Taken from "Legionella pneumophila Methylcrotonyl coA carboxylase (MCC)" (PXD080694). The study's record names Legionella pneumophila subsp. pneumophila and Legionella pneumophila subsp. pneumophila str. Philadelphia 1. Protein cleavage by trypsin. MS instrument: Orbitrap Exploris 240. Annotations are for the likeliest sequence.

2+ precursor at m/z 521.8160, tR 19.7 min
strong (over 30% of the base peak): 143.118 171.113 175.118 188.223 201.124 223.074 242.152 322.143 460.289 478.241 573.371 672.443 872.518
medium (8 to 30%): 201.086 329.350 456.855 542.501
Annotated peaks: 460.289 = y4, 573.371 = y5, 672.443 = y6, 872.518 = y8, 171.113 = b2, 242.152 = b3, 143.118 = a2, 201.086 = int AE
Plausible peptides:
#1 VAAEVIAGK[Carbamidomethyl]K: medium
#2 VAAEVIAGKK[Carbamidomethyl]: very low
These differ only in where the modification sits.